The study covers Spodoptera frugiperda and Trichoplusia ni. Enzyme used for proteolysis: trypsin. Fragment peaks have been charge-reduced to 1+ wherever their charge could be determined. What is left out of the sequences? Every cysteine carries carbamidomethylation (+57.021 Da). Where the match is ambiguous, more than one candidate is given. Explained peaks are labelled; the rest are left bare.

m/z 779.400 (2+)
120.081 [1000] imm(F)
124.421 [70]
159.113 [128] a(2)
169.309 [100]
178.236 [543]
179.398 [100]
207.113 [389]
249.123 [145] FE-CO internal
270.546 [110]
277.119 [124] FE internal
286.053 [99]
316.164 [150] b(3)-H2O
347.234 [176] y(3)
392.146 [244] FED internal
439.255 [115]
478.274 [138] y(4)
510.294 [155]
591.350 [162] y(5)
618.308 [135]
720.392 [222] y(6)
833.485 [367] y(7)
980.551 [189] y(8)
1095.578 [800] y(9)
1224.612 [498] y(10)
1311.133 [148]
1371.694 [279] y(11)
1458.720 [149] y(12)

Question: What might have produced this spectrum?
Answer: VSFEDFLELMTVK (prob. 99%)

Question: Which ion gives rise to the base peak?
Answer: The ion imm(F) gives the peak at m/z 120.081; it corresponds to the immonium ion of phenylalanine.

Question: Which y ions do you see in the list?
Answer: y3, y4, y5, y6, y7, y8, y9, y10, y11 and y12.

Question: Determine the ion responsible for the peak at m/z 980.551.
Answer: m/z 980.551 corresponds to y(8), i.e. the last 8 residues (FLELMTVK), charge 1+.